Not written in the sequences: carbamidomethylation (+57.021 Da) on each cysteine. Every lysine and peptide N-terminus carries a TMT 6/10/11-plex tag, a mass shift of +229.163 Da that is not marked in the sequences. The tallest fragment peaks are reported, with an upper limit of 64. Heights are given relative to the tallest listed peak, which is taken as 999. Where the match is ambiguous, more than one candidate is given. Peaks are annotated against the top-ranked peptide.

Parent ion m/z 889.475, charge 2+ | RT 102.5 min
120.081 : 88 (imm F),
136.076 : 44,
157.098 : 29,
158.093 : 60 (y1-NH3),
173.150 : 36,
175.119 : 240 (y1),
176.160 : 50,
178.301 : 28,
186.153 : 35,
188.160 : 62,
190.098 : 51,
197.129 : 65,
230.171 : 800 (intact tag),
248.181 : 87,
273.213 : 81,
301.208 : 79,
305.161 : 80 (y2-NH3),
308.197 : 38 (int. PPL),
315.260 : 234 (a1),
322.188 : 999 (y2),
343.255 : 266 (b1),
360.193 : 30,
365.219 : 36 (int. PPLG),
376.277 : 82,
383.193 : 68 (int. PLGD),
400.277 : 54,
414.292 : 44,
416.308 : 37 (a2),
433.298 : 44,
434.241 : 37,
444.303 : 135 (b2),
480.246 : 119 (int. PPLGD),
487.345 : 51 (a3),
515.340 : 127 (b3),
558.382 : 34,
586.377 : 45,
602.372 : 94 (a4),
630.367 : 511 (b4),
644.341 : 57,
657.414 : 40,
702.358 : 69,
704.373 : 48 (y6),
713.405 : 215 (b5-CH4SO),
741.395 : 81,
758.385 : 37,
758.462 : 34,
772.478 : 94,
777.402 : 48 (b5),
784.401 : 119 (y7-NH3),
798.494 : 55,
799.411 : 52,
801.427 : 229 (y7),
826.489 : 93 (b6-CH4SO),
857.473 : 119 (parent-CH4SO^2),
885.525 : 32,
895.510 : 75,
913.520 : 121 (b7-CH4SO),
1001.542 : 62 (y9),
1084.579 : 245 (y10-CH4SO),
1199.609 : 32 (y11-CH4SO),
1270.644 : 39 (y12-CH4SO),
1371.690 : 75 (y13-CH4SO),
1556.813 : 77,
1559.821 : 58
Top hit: LTADM(+15.99)ISPPLGDFR (confidence 99%)
Modifications: oxidation on M5
Chemical formula: C76[13C]4H129N18[15N]O24S
Theoretical neutral mass: 1776.9283 Da
Share of listed intensity explained: 75%
Cleavages seen: 9 of 13
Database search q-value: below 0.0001
Protein: Cdc42 effector protein 1 (Cdc42ep1, Q91W92)
Residues: 33-46
Protein's organism: Mus musculus
Observed mass: 1776.935 Da
Residues whose order the peaks leave open: I6-S7, P9-D12

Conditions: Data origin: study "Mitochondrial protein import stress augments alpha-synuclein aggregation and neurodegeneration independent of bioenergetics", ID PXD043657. Sample from Mus musculus. Sample details: material: spinal cord, Triton X-100 insoluble fraction; extract: 0.5% Triton X-100 insoluble fraction. The digest was prepared with trypsin. Note that the instrument was Orbitrap Fusion Lumos.